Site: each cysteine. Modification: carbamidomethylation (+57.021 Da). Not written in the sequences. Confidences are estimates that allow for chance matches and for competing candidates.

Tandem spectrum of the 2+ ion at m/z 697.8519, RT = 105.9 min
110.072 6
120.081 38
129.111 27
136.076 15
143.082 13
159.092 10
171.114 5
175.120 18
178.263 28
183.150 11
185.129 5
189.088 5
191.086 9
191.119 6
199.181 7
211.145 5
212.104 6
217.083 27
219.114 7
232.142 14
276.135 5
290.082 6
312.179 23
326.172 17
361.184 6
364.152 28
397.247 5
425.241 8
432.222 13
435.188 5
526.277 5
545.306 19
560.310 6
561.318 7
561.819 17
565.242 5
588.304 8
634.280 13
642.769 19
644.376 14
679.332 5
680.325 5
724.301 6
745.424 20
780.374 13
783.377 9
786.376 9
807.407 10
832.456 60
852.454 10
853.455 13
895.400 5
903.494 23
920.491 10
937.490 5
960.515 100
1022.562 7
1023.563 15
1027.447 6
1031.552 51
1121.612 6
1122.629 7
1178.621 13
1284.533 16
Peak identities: 175.120 [y1]; 232.142 [y2]; 361.184 [y3]; 432.222 [y4]; 545.306 [y5]; 644.376 [y6]; 745.424 [y7]; 832.456 [y8]; 903.494 [y9]; 960.515 [y10]; 1031.552 [y11]; 1178.621 [y12]; 217.083 [b2]; 364.152 [b3]; 435.188 [b4]; 189.088 [a2]; 185.129 [internal LA]; 191.119 [internal FA-28]; 219.114 [internal FA]; 276.135 [internal FAG]; 120.081 [imm(F)]
Interpretation: TDFAGASTVLAEGR
Confidence: very high, 99%
Explained intensity: 52%
Cleavages seen: 12 of 13
Protein's organism: Rhizobium etli
Observed mass: 1393.689 Da
Order not fixed by the main ion series: T1-D2

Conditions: The biological source of the sample is Rhizobium etli CFN 42. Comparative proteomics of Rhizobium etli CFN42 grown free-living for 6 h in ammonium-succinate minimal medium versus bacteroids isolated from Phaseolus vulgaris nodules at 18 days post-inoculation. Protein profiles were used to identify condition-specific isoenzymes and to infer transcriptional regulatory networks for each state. The sample: strain: CFN42; material: bacteroids from root nodules; setting: symbiosis with Phaseolus vulgaris; time: 18 days post-inoculation. Proteolysis was carried out with trypsin. Which instrument and fragmentation? LTQ and HCD.